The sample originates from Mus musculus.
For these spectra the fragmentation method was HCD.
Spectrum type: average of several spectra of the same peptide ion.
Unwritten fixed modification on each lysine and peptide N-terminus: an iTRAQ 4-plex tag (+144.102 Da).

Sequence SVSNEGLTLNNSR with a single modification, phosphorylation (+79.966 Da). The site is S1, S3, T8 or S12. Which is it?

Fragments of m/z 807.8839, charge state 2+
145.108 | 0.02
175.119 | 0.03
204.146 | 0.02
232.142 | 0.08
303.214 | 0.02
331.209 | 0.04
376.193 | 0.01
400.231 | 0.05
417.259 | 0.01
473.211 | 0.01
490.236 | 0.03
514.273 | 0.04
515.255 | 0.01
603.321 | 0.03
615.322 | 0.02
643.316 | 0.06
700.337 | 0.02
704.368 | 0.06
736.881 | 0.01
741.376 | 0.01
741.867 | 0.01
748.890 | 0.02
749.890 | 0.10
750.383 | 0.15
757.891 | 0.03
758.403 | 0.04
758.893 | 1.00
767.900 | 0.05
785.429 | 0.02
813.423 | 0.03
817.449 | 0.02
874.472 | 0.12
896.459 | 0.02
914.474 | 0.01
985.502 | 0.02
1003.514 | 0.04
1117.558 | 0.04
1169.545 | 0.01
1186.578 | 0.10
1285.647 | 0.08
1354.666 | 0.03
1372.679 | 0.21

Site: S3. Peptide: SVS(ph)NEGLTLNNSR. S3 fits b1 at 232.142 and b2 at 331.209; the alternative, S1, fails to. It is S3, and not T8, that fits y6 at 704.368, y8 at 874.472 and y9 at 1003.514. The modification must be on S3, not on S12, to fit y6 at 704.368, y8 at 874.472 and y9 at 1003.514.

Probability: 99%
Matched peaks:
ion	m/z
tag ion	145.108
y1	175.119
a1	204.146
b1	232.142
a2	303.214
b2	331.209
y3	376.193
b3-H3PO4	400.231
y4-NH3	473.211
y4	490.236
b4-H3PO4	514.273
y5	603.321
b5-H3PO4	643.316
b6-H3PO4	700.337
y6	704.368
precursor-H3PO4++	758.893
b7-H3PO4	813.423
y7	817.449
y8	874.472
b8-H3PO4	914.474
y9-H2O	985.502
y9	1003.514
y10	1117.558
y11-H3PO4	1186.578
y12-H3PO4	1285.647